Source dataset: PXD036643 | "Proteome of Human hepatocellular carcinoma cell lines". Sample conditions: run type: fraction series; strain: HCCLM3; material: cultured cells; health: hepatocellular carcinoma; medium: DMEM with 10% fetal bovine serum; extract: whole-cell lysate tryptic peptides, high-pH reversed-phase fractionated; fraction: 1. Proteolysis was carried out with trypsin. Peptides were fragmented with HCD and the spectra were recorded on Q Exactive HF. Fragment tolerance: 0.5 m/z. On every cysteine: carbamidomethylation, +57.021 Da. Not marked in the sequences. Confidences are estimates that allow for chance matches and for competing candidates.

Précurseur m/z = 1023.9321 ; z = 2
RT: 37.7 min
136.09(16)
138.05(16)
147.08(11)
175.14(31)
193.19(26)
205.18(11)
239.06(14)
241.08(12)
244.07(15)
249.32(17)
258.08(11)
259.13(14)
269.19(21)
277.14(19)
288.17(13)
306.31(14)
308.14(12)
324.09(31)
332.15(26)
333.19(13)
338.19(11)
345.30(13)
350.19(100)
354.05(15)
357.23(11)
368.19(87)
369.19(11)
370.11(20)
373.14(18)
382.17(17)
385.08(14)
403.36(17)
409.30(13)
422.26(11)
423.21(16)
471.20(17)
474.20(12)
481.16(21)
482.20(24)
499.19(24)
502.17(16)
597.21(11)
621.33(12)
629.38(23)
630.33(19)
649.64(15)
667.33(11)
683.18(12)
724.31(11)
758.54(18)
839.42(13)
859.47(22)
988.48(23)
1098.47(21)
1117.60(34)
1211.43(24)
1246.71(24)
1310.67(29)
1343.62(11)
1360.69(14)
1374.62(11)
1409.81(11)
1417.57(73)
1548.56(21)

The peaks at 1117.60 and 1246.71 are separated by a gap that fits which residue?
A residue mass of 129.04, that of glutamate (E), matches the observed gap of 129.11.

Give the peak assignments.
y1 (175.14); y2 (288.17); y3 (345.30); y5 (629.38); y6 (758.54); y7 (859.47); y8 (988.48); y9 (1117.60); y10 (1246.71); y11 (1360.69); y12 (1417.57); b3 (368.19); b4 (499.19); y11-NH3 (1343.62); b3-H2O (350.19); b4-H2O (481.16); a4 (471.20); y4 or b4-NH3 (482.20); b13-NH3 or y13 (1548.56); b3 M+1 (369.19)

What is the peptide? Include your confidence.
ETHMMGNEEETEFHGLR
Confidence: confident